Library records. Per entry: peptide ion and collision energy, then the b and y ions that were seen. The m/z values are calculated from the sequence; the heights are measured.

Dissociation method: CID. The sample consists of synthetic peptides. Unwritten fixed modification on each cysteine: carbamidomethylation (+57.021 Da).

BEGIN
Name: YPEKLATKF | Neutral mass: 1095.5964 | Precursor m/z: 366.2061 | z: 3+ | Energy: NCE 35
m/z | INTENSITY | Ion
166.0863 | 3.0 | y1
233.6366 | 3.0 | y4^2+
261.1234 | 1.0 | b2
290.1787 | 3.0 | y5^2+
294.1812 | 1.0 | y2
316.1761 | 2.0 | b5^2+
351.6947 | 3.0 | b6^2+
354.2262 | 7.0 | y6^2+
395.2289 | 4.0 | y3
418.7475 | 9.0 | y7^2+
466.2660 | 8.0 | y4
467.2738 | 100.0 | y8^2+
518.2609 | 2.0 | b4
579.3501 | 1.0 | y5
END

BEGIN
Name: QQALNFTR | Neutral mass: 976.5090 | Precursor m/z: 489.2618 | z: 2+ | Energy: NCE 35
m/z | INTENSITY | Ion
175.1190 | 7.0 | y1
257.1244 | 6.0 | b2
276.1666 | 29.0 | y2
328.1616 | 2.0 | b3
361.2032 | 7.0 | y6^2+
423.2350 | 61.0 | y3
425.2325 | 10.0 | y7^2+
441.2456 | 2.0 | b4
537.2780 | 100.0 | y4
650.3621 | 19.0 | y5
721.3992 | 27.0 | y6
END

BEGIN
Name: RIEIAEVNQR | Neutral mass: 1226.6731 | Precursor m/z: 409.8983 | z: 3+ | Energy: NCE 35
m/z | INTENSITY | Ion
175.1190 | 7.0 | y1
209.1139 | 7.0 | y3^2+
256.6632 | 1.0 | b4^2+
258.6481 | 38.0 | y4^2+
292.1818 | 60.0 | b5^2+
303.1775 | 12.0 | y2
323.1694 | 28.0 | y5^2+
356.7030 | 58.0 | b6^2+
358.6879 | 19.0 | y6^2+
399.2350 | 14.0 | b3
417.2205 | 100.0 | y3
463.2587 | 8.0 | b8^2+
479.7513 | 1.0 | y8^2+
512.3191 | 55.0 | b4
516.2889 | 55.0 | y4
527.2880 | 9.0 | b9^2+
583.3562 | 45.0 | b5
645.3315 | 32.0 | y5
712.3988 | 71.0 | b6
716.3686 | 2.0 | y6
811.4672 | 4.0 | b7
END

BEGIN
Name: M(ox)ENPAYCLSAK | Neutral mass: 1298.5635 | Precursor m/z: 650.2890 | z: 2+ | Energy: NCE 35
m/z | INTENSITY | Ion
218.1499 | 1.0 | y2
277.0853 | 18.0 | b2
305.1819 | 5.0 | y3
391.1282 | 26.0 | b3
418.2660 | 5.0 | y4
455.2286 | 5.0 | y8^2+
512.2501 | 6.0 | y9^2+
559.2181 | 7.0 | b5
578.2966 | 24.0 | y5
722.2814 | 9.0 | b6
741.3600 | 18.0 | y6
812.3971 | 4.0 | y7
882.3121 | 3.0 | b7
909.4499 | 100.0 | y8
995.3961 | 6.0 | b8
1023.4928 | 33.0 | y9
1082.4281 | 3.0 | b9
1152.5354 | 2.0 | y10
1153.4652 | 3.0 | b10
END

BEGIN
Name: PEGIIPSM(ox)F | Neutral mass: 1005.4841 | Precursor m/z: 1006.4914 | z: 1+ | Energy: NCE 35
m/z | INTENSITY | Ion
313.1216 | 5.0 | y2
397.2082 | 9.0 | b4
400.1537 | 3.0 | y3
497.2065 | 100.0 | y4
510.2922 | 19.0 | b5
607.3450 | 3.0 | b6
610.2905 | 15.0 | y5
694.3770 | 3.0 | b7
780.3961 | 3.0 | y7
841.4124 | 14.0 | b8
END

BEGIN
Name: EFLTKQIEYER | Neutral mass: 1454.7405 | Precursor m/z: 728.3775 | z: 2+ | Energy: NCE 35
m/z | INTENSITY | Ion
277.1183 | 14.0 | b2
304.1616 | 3.0 | y2
390.2024 | 5.0 | b3
467.2249 | 35.0 | y3
483.2562 | 12.0 | y7^2+
491.2500 | 9.0 | b4
533.7800 | 27.0 | y8^2+
590.3220 | 47.0 | y9^2+
596.2675 | 37.0 | y4
619.3450 | 4.0 | b5
663.8563 | 77.0 | y10^2+
709.3515 | 54.0 | y5
747.4036 | 7.0 | b6
837.4101 | 100.0 | y6
860.4876 | 9.0 | b7
965.5051 | 50.0 | y7
989.5302 | 11.0 | b8
1066.5527 | 49.0 | y8
1152.5935 | 3.0 | b9
1179.6368 | 10.0 | y9
1281.6361 | 8.0 | b10
END

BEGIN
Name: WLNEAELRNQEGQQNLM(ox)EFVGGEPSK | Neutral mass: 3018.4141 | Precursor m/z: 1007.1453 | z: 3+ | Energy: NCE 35
m/z | INTENSITY | Ion
300.1707 | 2.1 | b2
331.1976 | 42.6 | y3
414.2136 | 6.4 | b3
460.2402 | 4.3 | y4
517.2617 | 12.8 | y5
543.2562 | 10.6 | b4
574.2831 | 100.0 | y6
605.2946 | 4.3 | y11^2+
614.2933 | 8.5 | b5
627.8149 | 2.1 | b10^2+
662.3161 | 4.3 | y12^2+
673.3515 | 40.4 | y7
692.3362 | 10.6 | b11^2+
720.8469 | 2.1 | b12^2+
726.3454 | 17.0 | y13^2+
743.3359 | 8.5 | b6
784.8762 | 10.6 | b13^2+
790.3747 | 6.4 | y14^2+
818.8854 | 25.5 | y15^2+
820.4199 | 53.2 | y8
848.9055 | 14.9 | b14^2+
856.4199 | 8.5 | b7
883.4067 | 21.3 | y16^2+
905.9270 | 12.8 | b15^2+
947.4360 | 8.5 | y17^2+
949.4625 | 53.2 | y9
962.4690 | 66.0 | b16^2+
1012.5211 | 10.6 | b8
1035.9867 | 12.8 | b17^2+
1082.5081 | 55.3 | y19^2+
1096.4979 | 59.6 | y10
1100.5081 | 23.4 | b18^2+
1126.5640 | 14.9 | b9
1139.0500 | 51.1 | y20^2+
1174.0422 | 6.4 | b19^2+
1203.5713 | 53.2 | y21^2+
1209.5820 | 36.2 | y11
1223.5764 | 61.7 | b20^2+
1239.0898 | 21.3 | y22^2+
1252.0872 | 4.3 | b21^2+
1254.6226 | 23.4 | b10
1303.6112 | 25.5 | y23^2+
1323.6249 | 42.6 | y12
1345.1191 | 19.2 | b23^2+
1383.6652 | 34.0 | b11
1393.6456 | 2.1 | b24^2+
1440.6866 | 8.5 | b12
1451.6835 | 12.8 | y13
1568.7452 | 12.8 | b13
1636.7635 | 6.4 | y15
1696.8038 | 4.3 | b14
END